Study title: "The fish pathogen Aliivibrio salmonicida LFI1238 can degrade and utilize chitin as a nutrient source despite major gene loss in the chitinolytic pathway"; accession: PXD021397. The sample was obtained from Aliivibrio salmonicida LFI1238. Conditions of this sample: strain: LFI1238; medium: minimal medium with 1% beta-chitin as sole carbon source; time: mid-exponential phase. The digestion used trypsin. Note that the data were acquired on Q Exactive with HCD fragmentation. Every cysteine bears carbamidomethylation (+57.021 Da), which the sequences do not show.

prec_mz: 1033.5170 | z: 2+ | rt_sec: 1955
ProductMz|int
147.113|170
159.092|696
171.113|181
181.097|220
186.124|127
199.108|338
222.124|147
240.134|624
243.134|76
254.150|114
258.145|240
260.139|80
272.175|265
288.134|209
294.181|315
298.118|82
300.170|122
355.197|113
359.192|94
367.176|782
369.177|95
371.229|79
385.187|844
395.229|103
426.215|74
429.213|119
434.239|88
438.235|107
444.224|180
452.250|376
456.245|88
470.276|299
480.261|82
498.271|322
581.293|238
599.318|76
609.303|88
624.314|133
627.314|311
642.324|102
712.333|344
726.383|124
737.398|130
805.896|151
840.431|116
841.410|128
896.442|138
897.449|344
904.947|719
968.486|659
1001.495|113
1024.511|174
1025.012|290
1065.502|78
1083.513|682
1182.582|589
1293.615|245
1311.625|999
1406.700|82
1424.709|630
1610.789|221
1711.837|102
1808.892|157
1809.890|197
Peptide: EKPTWIEVDAGKMEGTFK [99%]
Mods: none
Formula: C93H144N22O29S
Precursor error: +0.2 ppm
Intensity explained: 90%
Bonds covered: 16 of 17
Protein's organism: Aliivibrio salmonicida
Precursor neutral mass: 2065.019 Da
Order not fixed by the main ion series: E1-K2
Assignments: y1+ 147.113; y2+ 294.181; y3+ 395.229; y4+ 452.250; y5+ 581.293; y6+ 712.333; y7+ 840.431; y8+ 897.449; y9+ 968.486; y10+ 1083.513; y11+ 1182.582; y12+ 1311.625; y13+ 1424.709; y14+ 1610.789; y14++ 805.896; y15+ 1711.837; y16+ 1808.892; y16++ 904.947; b2+ 258.145; b3+ 355.197; b4+ 456.245; b5+ 642.324; y4-H2O+ 434.239; y10-H2O+ 1065.502; y12-H2O+ 1293.615; y13-H2O+ 1406.700; y16-NH3++ 896.442; b2-H2O+ 240.134; b4-H2O+ 438.235; b5-H2O+ 624.314; b6-H2O+ 737.398; prec-H2O++ 1024.511; prec-NH3++ 1025.012; internal-PT-CO 171.113; internal-PT-H2O 181.097; internal-GK 186.124; internal-PT 199.108; internal-IE 243.134; internal-TW-CO 260.139; internal-WI-CO 272.175; internal-TW 288.134; internal-WI 300.170; internal-PTW-H2O 367.176; internal-PTW 385.187; internal-WIE 429.213; internal-PTWI 498.271; internal-PTWIE 627.314; internal-PTWIEV 726.383; immonium W 159.092; y16+ M+1 1809.890